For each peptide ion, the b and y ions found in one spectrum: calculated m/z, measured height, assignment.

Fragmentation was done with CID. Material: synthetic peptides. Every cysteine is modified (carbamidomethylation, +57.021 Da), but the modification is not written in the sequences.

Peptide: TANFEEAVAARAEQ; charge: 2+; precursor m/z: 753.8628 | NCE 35
276.1190, 41 "y2"
287.1350, 28 "b3"
347.1561, 95 "y3"
408.2221, 8 "y8²⁺"
434.2034, 70 "b4"
503.2572, 660 "y4"
537.2647, 5 "y10²⁺"
563.2460, 85 "b5"
574.2944, 582 "y5"
580.7884, 228 "b11²⁺"
610.7990, 18 "y11²⁺"
616.3069, 224 "b12²⁺"
645.3315, 999 "y6"
667.8204, 55 "y12²⁺"
680.8282, 759 "b13²⁺"
692.2886, 120 "b6"
703.3389, 13 "y13²⁺"
744.3999, 360 "y7"
763.3257, 87 "b7"
815.4370, 231 "y8"
862.3941, 363 "b8"
933.4312, 346 "b9"
944.4796, 216 "y9"
1004.4683, 485 "b10"
1073.5222, 180 "y10"
1160.5695, 613 "b11"
1220.5906, 69 "y11"
1231.6066, 289 "b12"
1334.6335, 31 "y12"
1360.6492, 324 "b13"
1405.6707, 1 "y13"

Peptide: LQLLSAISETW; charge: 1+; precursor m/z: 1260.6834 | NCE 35
355.2340, 9 "b3"
435.1874, 8 "y3"
468.3181, 44 "b4"
522.2195, 23 "y4"
555.3501, 34 "b5"
626.3872, 230 "b6"
635.3035, 129 "y5"
706.3406, 117 "y6"
739.4713, 512 "b7"
793.3727, 204 "y7"
826.5033, 181 "b8"
906.4567, 290 "y8"
955.5459, 559 "b9"
1019.5408, 439 "y9"
1056.5935, 999 "b10"
1147.5994, 29 "y10"

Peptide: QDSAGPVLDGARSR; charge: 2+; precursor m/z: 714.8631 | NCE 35
244.0928, 5 "b2"
262.1510, 8 "y2"
331.1248, 5 "b3"
387.7145, 3 "y7²⁺"
402.1619, 6 "b4"
418.2521, 4 "y3"
437.2487, 4 "y8²⁺"
459.1834, 8 "b5"
485.7751, 29 "y9²⁺"
489.2892, 6 "y4"
514.2858, 27 "y10²⁺"
546.3107, 360 "y5"
549.8044, 26 "y11²⁺"
556.2361, 3 "b6"
584.2913, 54 "b12²⁺"
593.3204, 999 "y12²⁺"
627.8073, 15 "b13²⁺"
655.3046, 11 "b7"
661.3376, 26 "y6"
768.3887, 8 "b8"
774.4217, 6 "y7"
873.4901, 1 "y8"
883.4156, 121 "b9"
940.4371, 9 "b10"
970.5428, 4 "y9"
1011.4742, 12 "b11"
1027.5643, 8 "y10"
1098.6014, 1 "y11"
1167.5753, 10 "b12"
1185.6334, 1 "y12"
1254.6073, 10 "b13"
1300.6604, 2 "y13"

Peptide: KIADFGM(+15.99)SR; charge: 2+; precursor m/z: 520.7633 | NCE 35
175.1190, 9 "y1"
214.6288, 7 "b4²⁺"
233.6076, 1 "y4²⁺"
242.1863, 77 "b2"
262.1510, 16 "y2"
288.1630, 1 "b5²⁺"
307.1418, 3 "y5²⁺"
313.2234, 44 "b3"
316.6738, 1 "b6²⁺"
364.6552, 2 "y6²⁺"
390.1915, 1 "b7²⁺"
400.1738, 29 "y7²⁺"
409.1864, 14 "y3"
428.2504, 322 "b4"
433.7075, 1 "b8²⁺"
466.2079, 168 "y4"
575.3188, 54 "b5"
613.2762, 653 "y5"
632.3402, 8 "b6"
728.3032, 254 "y6"
779.3756, 11 "b7"
799.3403, 999 "y7"
866.4077, 10 "b8"
912.4244, 543 "y8"

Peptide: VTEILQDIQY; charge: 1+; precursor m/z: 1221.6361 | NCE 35
423.2238, 17 "y3"
443.2500, 63 "b4"
538.2507, 65 "y4"
556.3341, 115 "b5"
666.3093, 185 "y5"
684.3926, 169 "b6"
779.3934, 132 "y6"
799.4196, 546 "b7"
892.4775, 51 "y7"
912.5037, 999 "b8"
1021.5201, 32 "y8"
1040.5623, 864 "b9"
1122.5677, 4 "y9"

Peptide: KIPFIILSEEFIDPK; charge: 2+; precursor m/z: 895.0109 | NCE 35
339.2391, 12 "b3"
359.1925, 140 "y3"
439.2187, 7 "y7²⁺"
472.2766, 66 "y4"
482.7347, 18 "y8²⁺"
486.3075, 27 "b4"
539.2768, 35 "y9²⁺"
599.3915, 46 "b5"
619.3450, 77 "y5"
652.3608, 33 "y11²⁺"
659.3763, 18 "b11²⁺"
712.4756, 91 "b6"
748.3876, 135 "y6"
773.4318, 27 "b13²⁺"
774.4214, 353 "y13²⁺"
825.5597, 154 "b7"
830.9634, 430 "y14²⁺"
877.4302, 627 "y7"
912.5917, 93 "b8"
964.4622, 377 "y8"
1041.6343, 38 "b9"
1077.5463, 284 "y9"
1170.6769, 98 "b10"
1190.6304, 379 "y10"
1303.7144, 148 "y11"
1317.7454, 44 "b11"
1430.8293, 157 "b12"
1450.7828, 42 "y12"
1545.8563, 999 "b13"
1547.8356, 862 "y13"
1642.9091, 7 "b14"
1660.9197, 40 "y14"

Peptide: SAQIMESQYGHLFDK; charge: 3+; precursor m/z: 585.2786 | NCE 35
205.1077, 1 "y3²⁺"
262.1397, 5 "y2"
287.1350, 82 "b3"
330.1792, 11 "y5²⁺"
358.6899, 11 "y6²⁺"
400.2191, 76 "b4"
409.2082, 6 "y3"
440.2216, 22 "y7²⁺"
504.2509, 14 "y8²⁺"
522.2922, 14 "y4"
531.2595, 51 "b5"
547.7669, 155 "y9²⁺"
612.2882, 140 "y10²⁺"
616.7719, 6 "b11²⁺"
659.3511, 12 "y5"
660.3021, 25 "b6"
673.3139, 6 "b12²⁺"
677.8085, 754 "y11²⁺"
716.3726, 17 "y6"
734.3505, 999 "y12²⁺"
746.8481, 9 "b13²⁺"
747.3342, 16 "b7"
798.3798, 851 "y13²⁺"
804.3616, 20 "b14²⁺"
833.8983, 19 "y14²⁺"
875.3928, 7 "b8"
879.4359, 9 "y7"
1007.4945, 2 "y8"
1038.4561, 2 "b9"
1094.5265, 5 "y9"
1095.4775, 5 "b10"
1223.5691, 1 "y10"
1232.5365, 1 "b11"
1354.6096, 1 "y11"

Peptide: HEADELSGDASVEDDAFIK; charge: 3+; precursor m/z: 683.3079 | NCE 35
227.0901, 39 "b4²⁺"
260.1969, 108 "y2"
267.1088, 11 "b2"
291.6114, 10 "b5²⁺"
297.1683, 6 "y5²⁺"
338.1459, 15 "b3"
348.1534, 29 "b6²⁺"
391.6694, 63 "b7²⁺"
407.2653, 144 "y3"
419.2031, 28 "y7²⁺"
453.1729, 37 "b4"
468.7373, 88 "y8²⁺"
477.6936, 71 "b9²⁺"
478.3024, 91 "y4"
512.2533, 103 "y9²⁺"
513.2122, 288 "b10²⁺"
547.7719, 129 "y10²⁺"
556.7281, 157 "b11²⁺"
582.2155, 148 "b5"
593.3293, 69 "y5"
605.2853, 62 "y11²⁺"
606.2624, 192 "b12²⁺"
633.7961, 138 "y12²⁺"
670.7837, 391 "b13²⁺"
677.3121, 43 "y13²⁺"
695.2995, 173 "b6"
708.3563, 319 "y6"
728.2971, 35 "b14²⁺"
733.8541, 77 "y14²⁺"
782.3315, 136 "b7"
785.8106, 34 "b15²⁺"
798.3754, 30 "y15²⁺"
821.3292, 204 "b16²⁺"
837.3989, 999 "y7"
839.3530, 80 "b8"
855.8889, 53 "y16²⁺"
894.8634, 559 "b17²⁺"
936.4673, 279 "y8"
954.3799, 91 "b9"
955.9287, 31 "y18²⁺"
1023.4993, 284 "y9"
1025.4170, 98 "b10"
1094.5364, 92 "y10"
1112.4491, 63 "b11"
1209.5634, 19 "y11"
1211.5175, 18 "b12"
1266.5848, 8 "y12"
1353.6168, 5 "y13"

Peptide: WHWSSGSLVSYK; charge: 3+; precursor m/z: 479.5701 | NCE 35
147.1128, 12 "y1"
162.5764, 1 "b2²⁺"
199.1077, 4 "y3²⁺"
248.6419, 87 "y4²⁺"
255.6160, 3 "b3²⁺"
299.1320, 20 "b4²⁺"
305.1840, 1 "y5²⁺"
310.1761, 49 "y2"
324.1455, 71 "b2"
348.7000, 92 "y6²⁺"
371.1588, 30 "b6²⁺"
377.2107, 75 "y7²⁺"
397.2082, 526 "y3"
414.6748, 103 "b7²⁺"
420.7267, 30 "y8²⁺"
471.2169, 208 "b8²⁺"
496.2766, 999 "y4"
510.2248, 26 "b3"
520.7510, 209 "b9²⁺"
557.2824, 33 "y10²⁺"
564.2671, 50 "b10²⁺"
597.2568, 40 "b4"
609.3607, 159 "y5"
625.8118, 20 "y11²⁺"
645.7988, 24 "b11²⁺"
684.2889, 73 "b5"
696.3926, 60 "y6"
741.3104, 52 "b6"
753.4141, 59 "y7"
828.3423, 89 "b7"
840.4462, 8 "y8"
927.4782, 1 "y9"
941.4265, 58 "b8"
1040.4949, 1 "b9"

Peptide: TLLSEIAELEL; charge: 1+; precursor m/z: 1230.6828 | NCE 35
374.2286, 1 "y3"
415.2551, 4 "b4"
503.2711, 4 "y4"
544.2977, 21 "b5"
574.3083, 7 "y5"
657.3818, 75 "b6"
687.3923, 17 "y6"
728.4189, 51 "b7"
816.4349, 13 "y7"
857.4615, 281 "b8"
903.4670, 11 "y8"
970.5455, 493 "b9"
1016.5510, 14 "y9"
1099.5881, 999 "b10"
1129.6351, 5 "y10"

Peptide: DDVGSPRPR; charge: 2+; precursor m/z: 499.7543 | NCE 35
175.1190, 20 "y1"
231.0612, 9 "b2"
263.1664, 20 "y4²⁺"
272.1717, 37 "y2"
306.6824, 13 "y5²⁺"
330.1296, 9 "b3"
335.1932, 23 "y6²⁺"
364.1721, 2 "b7²⁺"
384.7274, 999 "y7²⁺"
387.1510, 13 "b4"
428.2728, 14 "y3"
442.2408, 463 "y8²⁺"
474.1831, 27 "b5"
525.3256, 32 "y4"
571.2358, 8 "b6"
612.3576, 28 "y5"
669.3791, 27 "y6"
727.3369, 23 "b7"
768.4475, 2 "y7"
824.3897, 9 "b8"

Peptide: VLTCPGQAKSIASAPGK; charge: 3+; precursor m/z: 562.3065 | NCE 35
204.1343, 3 "y2"
213.1598, 76 "b2"
230.1317, 1 "y5²⁺"
301.1870, 28 "y3"
314.2074, 24 "b3"
322.1923, 2 "y7²⁺"
365.7083, 12 "y8²⁺"
372.2242, 9 "y4"
429.7558, 11 "y9²⁺"
459.2562, 26 "y5"
465.2744, 26 "y10²⁺"
474.2381, 23 "b4"
478.2551, 8 "b9²⁺"
521.7711, 14 "b10²⁺"
529.3036, 64 "y11²⁺"
530.2933, 131 "y6"
557.8144, 2 "y12²⁺"
571.2908, 4 "b5"
578.3132, 30 "b11²⁺"
606.3408, 271 "y13²⁺"
613.8317, 7 "b12²⁺"
628.3123, 3 "b6"
643.3774, 20 "y7"
657.3477, 8 "b13²⁺"
686.3561, 209 "y14²⁺"
692.8663, 4 "b14²⁺"
730.4094, 54 "y8"
736.8799, 999 "y15²⁺"
756.3709, 9 "b7"
769.9034, 9 "b16²⁺"
793.4219, 71 "y16²⁺"
827.4080, 6 "b8"
858.5043, 2 "y9"
929.5414, 1 "y10"
955.5030, 3 "b9"
1042.5350, 1 "b10"
1114.6215, 1 "y12"
1155.6190, 1 "b11"
1211.6743, 2 "y13"
1226.6561, 1 "b12"

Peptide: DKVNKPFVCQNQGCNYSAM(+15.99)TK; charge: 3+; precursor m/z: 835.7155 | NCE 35
244.1292, 32 "b2"
248.1605, 35 "y2"
277.1361, 1 "y5²⁺"
293.1714, 4 "b5²⁺"
343.1976, 113 "b3"
395.1959, 109 "y3"
415.2320, 10 "b7²⁺"
457.2405, 80 "b4"
464.7662, 21 "b8²⁺"
466.2330, 114 "y4"
495.7046, 28 "y8²⁺"
524.2153, 11 "y9²⁺"
544.7815, 22 "b9²⁺"
553.2650, 372 "y5"
585.3355, 369 "b5"
588.2446, 50 "y10²⁺"
608.8108, 47 "b10²⁺"
645.2661, 38 "y11²⁺"
665.8323, 103 "b11²⁺"
682.3882, 32 "b6"
709.2953, 57 "y12²⁺"
716.3284, 263 "y6"
729.8616, 267 "b12²⁺"
758.3723, 119 "b13²⁺"
789.3107, 428 "y13²⁺"
829.4567, 25 "b7"
830.3713, 7 "y7"
838.3876, 9 "b14²⁺"
895.4091, 172 "b15²⁺"
912.3791, 69 "y15²⁺"
928.5251, 561 "b8"
960.9055, 999 "y16²⁺"
976.9407, 215 "b16²⁺"
990.4019, 246 "y8"
1020.4567, 79 "b17²⁺"
1024.9530, 211 "y17²⁺"
1047.4233, 987 "y9"
1055.9753, 36 "b18²⁺"
1081.9745, 541 "y18²⁺"
1088.5558, 133 "b9"
1129.4930, 123 "b19²⁺"
1131.5087, 674 "y19²⁺"
1175.4819, 177 "y10"
1180.0168, 123 "b20²⁺"
1195.5562, 5 "y20²⁺"
1216.6143, 105 "b10"
1289.5249, 171 "y11"
1330.6572, 58 "b11"
1417.5835, 34 "y12"
1458.7158, 12 "b12"
1515.7373, 15 "b13"
1577.6141, 25 "y13"
1675.7679, 1 "b14"
1676.6825, 8 "y14"
1920.8037, 7 "y16"